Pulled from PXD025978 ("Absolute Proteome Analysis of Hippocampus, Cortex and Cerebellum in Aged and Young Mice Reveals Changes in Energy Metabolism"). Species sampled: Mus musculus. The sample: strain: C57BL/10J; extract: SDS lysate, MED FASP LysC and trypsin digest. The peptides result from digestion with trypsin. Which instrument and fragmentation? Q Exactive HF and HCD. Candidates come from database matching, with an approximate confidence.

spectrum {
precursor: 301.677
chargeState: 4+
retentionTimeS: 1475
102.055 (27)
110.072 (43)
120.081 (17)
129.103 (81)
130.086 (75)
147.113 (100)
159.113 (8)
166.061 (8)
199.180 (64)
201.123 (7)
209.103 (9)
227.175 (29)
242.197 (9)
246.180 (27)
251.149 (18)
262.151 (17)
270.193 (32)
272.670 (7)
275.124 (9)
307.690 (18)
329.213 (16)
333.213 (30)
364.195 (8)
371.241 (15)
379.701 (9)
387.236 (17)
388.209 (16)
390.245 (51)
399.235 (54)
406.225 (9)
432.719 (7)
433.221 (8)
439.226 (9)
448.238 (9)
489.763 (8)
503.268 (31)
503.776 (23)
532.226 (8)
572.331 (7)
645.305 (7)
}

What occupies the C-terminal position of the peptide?
K, that is, lysine.

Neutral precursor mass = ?
Evaluating 4 × (m/z − 1.00728) gives 1202.679 Da.

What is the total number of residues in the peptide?
11 amino acid residues.

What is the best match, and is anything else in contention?
  ILLHHAAN(deam)SVK | 0.98

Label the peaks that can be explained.
| m/z | ion |
|---|---|
| 147.11 | y1 |
| 246.18 | y2 |
| 333.21 | y3 |
| 448.24 | y4 |
| 432.72 | y8²⁺ |
| 227.18 | b2 |
| 307.69 | b5²⁺ |
| 129.10 | y1-H2O |
| 130.09 | y1-NH3 |
| 199.18 | a2 |
| 209.10 | int HA |
| 251.15 | int LH |
| 275.12 | int HH |
| 388.21 | int LHH |
| 110.07 | H immonium |
| 433.22 | y8²⁺ 13C |

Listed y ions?
y1, y2, y3, y4 and y8.

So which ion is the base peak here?
The ion y1 gives the peak at m/z 147.113; it corresponds to the last residue (K), charge 1+.

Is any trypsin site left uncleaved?
No.

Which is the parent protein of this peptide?
Succinate-semialdehyde dehydrogenase, mitochondrial (Aldh5a1, Q8BWF0), residues 279 to 289.